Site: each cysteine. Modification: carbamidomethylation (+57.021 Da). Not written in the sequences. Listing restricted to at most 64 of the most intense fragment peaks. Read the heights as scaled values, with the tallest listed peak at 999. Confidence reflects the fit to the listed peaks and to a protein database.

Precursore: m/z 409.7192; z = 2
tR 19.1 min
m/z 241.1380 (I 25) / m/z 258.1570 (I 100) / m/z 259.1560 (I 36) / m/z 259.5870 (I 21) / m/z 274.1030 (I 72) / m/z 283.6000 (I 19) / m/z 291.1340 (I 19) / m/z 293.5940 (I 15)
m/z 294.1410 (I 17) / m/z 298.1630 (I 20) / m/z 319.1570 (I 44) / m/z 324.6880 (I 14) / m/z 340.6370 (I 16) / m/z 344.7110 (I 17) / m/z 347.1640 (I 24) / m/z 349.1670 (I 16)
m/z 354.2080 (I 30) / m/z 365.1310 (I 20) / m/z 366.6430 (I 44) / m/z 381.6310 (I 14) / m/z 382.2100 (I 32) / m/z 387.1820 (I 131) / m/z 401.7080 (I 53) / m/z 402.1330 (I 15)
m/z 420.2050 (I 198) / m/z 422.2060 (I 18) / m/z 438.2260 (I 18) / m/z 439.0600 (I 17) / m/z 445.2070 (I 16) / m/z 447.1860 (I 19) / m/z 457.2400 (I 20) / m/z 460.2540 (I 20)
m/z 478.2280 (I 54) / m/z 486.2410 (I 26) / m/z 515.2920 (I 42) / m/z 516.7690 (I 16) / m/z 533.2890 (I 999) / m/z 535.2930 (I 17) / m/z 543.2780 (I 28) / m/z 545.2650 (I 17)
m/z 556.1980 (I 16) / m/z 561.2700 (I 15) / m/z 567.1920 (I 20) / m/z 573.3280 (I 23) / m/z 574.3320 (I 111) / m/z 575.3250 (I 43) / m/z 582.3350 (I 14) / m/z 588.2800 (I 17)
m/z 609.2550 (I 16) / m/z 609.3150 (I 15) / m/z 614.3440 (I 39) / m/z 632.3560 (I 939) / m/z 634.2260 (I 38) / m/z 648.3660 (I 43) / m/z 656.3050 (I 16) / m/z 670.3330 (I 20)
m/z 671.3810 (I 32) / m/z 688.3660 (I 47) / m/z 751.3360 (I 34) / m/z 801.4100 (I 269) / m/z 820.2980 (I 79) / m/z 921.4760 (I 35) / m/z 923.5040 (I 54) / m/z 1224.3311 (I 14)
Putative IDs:
* WVLTGDK	0.95
Calculated mass: 817.4334 Da | Error: -11.7 ppm | Matched intensity: 57% | Cleavages seen: 4 of 6 | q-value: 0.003 | Protein: Phospholipid-transporting ATPase (PDIGIT_LOCUS1489, A0A9W4U3B6) | Location: 934-940 | Protein's organism: Periconia digitata | Neutral mass: 817.424 Da | Peptide ends: one end was not made by the enzyme | Order taken from the database: G5-K7
Peaks accounted for:
y3 319.16
y4 420.21
y5 533.29
y6 632.36
y5-H2O 515.29
y6-H2O 614.34
a2 258.16
int(TGD) 274.10

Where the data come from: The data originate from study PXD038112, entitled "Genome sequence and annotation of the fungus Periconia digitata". organism=Periconia digitata. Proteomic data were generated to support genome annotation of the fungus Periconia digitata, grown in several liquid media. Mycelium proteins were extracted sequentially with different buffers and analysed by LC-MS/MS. Experimental condition: strain: Y3 (CNCM I-4278); material: mycelium. Cleaved with trypsin. Data were collected on timsTOF Pro.